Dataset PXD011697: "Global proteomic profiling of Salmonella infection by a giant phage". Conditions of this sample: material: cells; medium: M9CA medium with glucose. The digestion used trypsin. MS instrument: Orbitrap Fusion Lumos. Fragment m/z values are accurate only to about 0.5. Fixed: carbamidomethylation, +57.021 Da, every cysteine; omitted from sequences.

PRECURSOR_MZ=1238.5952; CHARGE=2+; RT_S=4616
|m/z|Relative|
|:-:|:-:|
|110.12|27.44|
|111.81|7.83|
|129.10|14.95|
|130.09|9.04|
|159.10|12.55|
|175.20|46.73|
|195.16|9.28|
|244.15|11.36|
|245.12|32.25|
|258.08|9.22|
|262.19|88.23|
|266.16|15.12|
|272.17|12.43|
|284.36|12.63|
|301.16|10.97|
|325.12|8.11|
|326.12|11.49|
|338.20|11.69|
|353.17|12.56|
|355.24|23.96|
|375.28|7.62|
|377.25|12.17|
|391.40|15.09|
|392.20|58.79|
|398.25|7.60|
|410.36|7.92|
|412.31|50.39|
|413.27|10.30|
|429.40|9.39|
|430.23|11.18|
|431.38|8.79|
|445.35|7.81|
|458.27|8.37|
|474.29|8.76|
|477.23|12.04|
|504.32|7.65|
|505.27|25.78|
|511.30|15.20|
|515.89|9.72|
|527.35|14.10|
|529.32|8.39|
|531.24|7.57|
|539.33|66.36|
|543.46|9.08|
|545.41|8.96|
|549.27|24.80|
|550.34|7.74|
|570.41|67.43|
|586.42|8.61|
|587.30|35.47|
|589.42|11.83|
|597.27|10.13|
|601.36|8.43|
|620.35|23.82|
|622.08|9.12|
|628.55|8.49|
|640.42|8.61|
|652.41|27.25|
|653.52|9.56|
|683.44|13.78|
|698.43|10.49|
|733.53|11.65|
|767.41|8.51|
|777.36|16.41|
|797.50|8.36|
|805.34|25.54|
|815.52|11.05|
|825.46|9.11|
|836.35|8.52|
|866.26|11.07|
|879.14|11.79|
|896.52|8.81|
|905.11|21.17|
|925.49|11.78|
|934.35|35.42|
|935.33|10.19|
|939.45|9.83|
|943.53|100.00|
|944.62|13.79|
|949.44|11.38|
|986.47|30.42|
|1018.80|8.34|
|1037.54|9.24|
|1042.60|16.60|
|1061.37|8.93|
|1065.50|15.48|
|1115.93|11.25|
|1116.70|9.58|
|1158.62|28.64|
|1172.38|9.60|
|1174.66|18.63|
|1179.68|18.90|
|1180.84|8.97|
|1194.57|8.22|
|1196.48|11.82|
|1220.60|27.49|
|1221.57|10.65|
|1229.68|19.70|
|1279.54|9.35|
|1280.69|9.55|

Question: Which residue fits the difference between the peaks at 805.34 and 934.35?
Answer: The difference is 129.01, which corresponds to glutamate (E), residue mass 129.04.

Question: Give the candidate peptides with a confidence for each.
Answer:
  DEFIYHEMMTHVPLLAHGHAK (prob. 0.98)

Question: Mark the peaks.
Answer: 110.12 immonium H, 129.10 y1-H2O, 245.12 b2, 338.20 y3-NH3, 355.24 y3, 375.28 b3-NH3, 392.20 b3, 412.31 y4, 413.27 y4 M+1, 477.23 a4, 505.27 b4, 531.24 y5-H2O, 549.27 y5, 550.34 y5 M+1, 620.35 y6, 733.53 y7, 777.36 a6, 805.34 b6, 905.11 y16 2+, 934.35 b7, 935.33 b7 M+1, 943.53 y9, 944.62 y9 M+1, 986.47 y17 2+, 1037.54 a8, 1042.60 y10, 1065.50 b8, 1179.68 y11, 1180.84 y11 M+1, 1196.48 b9, 1229.68 parent-H2O 2+, 1279.54 b10-H2O, 1280.69 y12